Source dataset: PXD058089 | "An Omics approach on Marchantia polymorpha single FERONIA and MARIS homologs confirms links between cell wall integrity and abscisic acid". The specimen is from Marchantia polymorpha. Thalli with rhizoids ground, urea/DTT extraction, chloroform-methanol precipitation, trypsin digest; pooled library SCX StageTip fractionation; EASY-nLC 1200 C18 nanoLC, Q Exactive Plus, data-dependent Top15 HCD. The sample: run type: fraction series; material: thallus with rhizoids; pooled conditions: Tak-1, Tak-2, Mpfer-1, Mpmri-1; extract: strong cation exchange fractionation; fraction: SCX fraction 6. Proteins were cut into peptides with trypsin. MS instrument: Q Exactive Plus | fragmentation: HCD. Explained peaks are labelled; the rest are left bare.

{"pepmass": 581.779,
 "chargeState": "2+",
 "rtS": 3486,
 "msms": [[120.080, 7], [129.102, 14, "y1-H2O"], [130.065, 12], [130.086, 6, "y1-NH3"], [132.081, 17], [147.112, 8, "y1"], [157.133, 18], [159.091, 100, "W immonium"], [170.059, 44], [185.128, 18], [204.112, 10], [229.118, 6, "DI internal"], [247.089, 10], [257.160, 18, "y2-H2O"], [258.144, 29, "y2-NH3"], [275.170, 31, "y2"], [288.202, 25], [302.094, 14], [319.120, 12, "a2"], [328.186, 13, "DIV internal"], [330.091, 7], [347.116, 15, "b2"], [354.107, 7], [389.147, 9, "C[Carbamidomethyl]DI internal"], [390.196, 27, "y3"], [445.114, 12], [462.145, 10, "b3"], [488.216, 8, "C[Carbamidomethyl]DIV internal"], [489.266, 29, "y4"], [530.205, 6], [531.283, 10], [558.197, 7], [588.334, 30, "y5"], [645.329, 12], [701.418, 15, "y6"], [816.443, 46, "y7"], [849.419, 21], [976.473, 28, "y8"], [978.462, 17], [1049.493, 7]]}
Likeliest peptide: WC[Carbamidomethyl]DIVVDQK (prob. 90%)
Elemental formula: C51H79N13O16S; Share of listed intensity explained: 62%; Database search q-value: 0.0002; Observed mass: 1161.543 Da
Likely also present: LAEGFNGADLR/2 at m/z 581.80, with 185.128 is b2; 288.202 is y2; 531.283 is y5; 645.329 is y6; 849.419 is y8; 978.462 is y9; 1049.493 is y10